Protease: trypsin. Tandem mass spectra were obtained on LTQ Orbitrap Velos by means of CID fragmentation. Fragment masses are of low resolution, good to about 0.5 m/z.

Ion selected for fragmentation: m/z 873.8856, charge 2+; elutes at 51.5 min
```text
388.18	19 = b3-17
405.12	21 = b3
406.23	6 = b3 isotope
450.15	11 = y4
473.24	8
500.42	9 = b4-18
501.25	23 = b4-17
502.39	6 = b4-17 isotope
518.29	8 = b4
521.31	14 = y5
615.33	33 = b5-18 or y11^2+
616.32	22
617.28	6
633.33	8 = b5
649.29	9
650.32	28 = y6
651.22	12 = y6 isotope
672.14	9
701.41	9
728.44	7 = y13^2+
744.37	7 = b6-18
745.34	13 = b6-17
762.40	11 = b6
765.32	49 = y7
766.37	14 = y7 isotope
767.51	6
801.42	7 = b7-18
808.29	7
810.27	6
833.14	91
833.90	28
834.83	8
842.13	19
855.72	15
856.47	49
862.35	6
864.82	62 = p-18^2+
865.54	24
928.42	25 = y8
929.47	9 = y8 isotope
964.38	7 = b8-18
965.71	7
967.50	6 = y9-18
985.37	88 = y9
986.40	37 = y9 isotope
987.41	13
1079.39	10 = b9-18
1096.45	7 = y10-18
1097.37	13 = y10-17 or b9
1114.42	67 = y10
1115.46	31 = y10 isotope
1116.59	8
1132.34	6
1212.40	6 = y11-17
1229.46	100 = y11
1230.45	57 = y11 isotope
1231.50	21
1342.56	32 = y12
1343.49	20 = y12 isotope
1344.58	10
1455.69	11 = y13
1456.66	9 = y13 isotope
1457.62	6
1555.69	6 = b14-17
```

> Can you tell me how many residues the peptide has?
Its length is 15 residues.

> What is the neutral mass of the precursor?
1745.757 Da, obtained as 2 × (m/z − 1.00728).

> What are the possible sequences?
QYLIDEGYDEAM[Oxidation]GAR 99%